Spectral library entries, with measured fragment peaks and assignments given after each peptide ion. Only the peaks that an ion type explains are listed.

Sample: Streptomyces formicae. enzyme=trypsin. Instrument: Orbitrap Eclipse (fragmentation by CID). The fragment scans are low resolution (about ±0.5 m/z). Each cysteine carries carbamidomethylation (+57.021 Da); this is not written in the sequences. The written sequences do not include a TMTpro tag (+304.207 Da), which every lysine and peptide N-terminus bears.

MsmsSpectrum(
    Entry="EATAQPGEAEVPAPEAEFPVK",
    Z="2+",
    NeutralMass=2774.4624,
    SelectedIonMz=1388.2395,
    masses=[434.2, 451.4, 505.3, 647.5, 648.4, 677.5, 794.5, 795.4, 805.4, 806.4, 923.6, 994.6, 995.5, 1088.5, 1089.5, 1159.5, 1160.6, 1220.6, 1221.6, 1271.5, 1288.6, 1289.6, 1291.7, 1292.7, 1359.8, 1370.7, 1371.8, 1487.9, 1555.8, 1556.8, 1687.9, 1971.0, 1981.8],
    heights=[95, 154, 73, 596, 156, 158, 357, 127, 1000, 646, 64, 175, 112, 251, 215, 167, 103, 916, 511, 60, 664, 618, 97, 52, 101, 96, 102, 157, 316, 308, 123, 296, 50],
    ion=["b1", "y1", "b2", "y3", "y3 isotope", "b4", "y4", "y4 isotope", "b5", "b5 isotope", "y5", "y6", "y6 isotope", "b8", "b8 isotope", "b9", "b9 isotope", "y8", "y8 isotope", "b10-17", "b10", "b10 isotope", "y9", "y9 isotope", "a11", "b11-17 or y10-18", "y10-17", "y11", "b13", "b13 isotope", "y13", "y16", "b17"]
)
Certainty: secure

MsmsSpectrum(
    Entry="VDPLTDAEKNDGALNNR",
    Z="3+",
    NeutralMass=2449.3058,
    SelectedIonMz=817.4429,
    masses=[403.1, 404.2, 519.3, 520.3, 644.4, 653.5, 753.8, 904.4, 945.5, 946.5, 967.0, 1024.0, 1138.6, 1145.5],
    heights=[38, 58, 668, 125, 506, 43, 297, 455, 124, 47, 1000, 57, 56, 245],
    ion=["y3", "b1", "b2", "b2 isotope", "y6", "y9^2", "y11^2", "b11^2", "b6", "b6 isotope", "y15^2", "y16^2", "b16^2", "b8"]
)
Certainty: secure

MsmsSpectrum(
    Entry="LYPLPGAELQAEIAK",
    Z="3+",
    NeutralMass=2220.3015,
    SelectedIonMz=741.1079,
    masses=[418.3, 451.3, 504.3, 522.4, 523.4, 573.3, 581.3, 617.5, 635.4, 636.4, 693.9, 729.4, 764.5, 765.4, 791.5, 792.5, 793.9, 835.6, 836.5, 850.5, 886.0, 963.6, 1016.6, 1145.6, 1146.5, 1258.7, 1386.8],
    heights=[41, 784, 30, 896, 89, 78, 78, 20, 194, 29, 92, 333, 128, 21, 241, 56, 545, 77, 35, 1000, 705, 25, 28, 36, 16, 61, 23],
    ion=["b1", "y1", "y2-18", "y2", "y2 isotope", "b8^2", "b2", "y3-18", "y3", "y3 isotope", "b10^2", "b11^2", "y4", "y4 isotope", "b4", "b4 isotope", "b12^2", "y5", "y5 isotope", "b13^2", "b14^2", "y6", "b7", "b8", "b8 isotope", "b9", "b10"]
)
Certainty: secure

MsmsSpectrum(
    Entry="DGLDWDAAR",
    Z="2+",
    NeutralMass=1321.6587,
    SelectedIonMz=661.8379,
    masses=[317.2, 420.2, 590.3, 618.3, 619.3, 652.8, 705.4, 706.4, 903.4, 904.4, 1006.4, 1007.5, 1077.4, 1148.5],
    heights=[418, 346, 72, 1000, 102, 527, 876, 86, 511, 83, 701, 123, 62, 109],
    ion=["y3", "b1", "b3", "y5", "y5 isotope", "precursor-18^2", "b4", "b4 isotope", "y8", "y8 isotope", "b6", "b6 isotope", "b7", "b8"]
)
Certainty: secure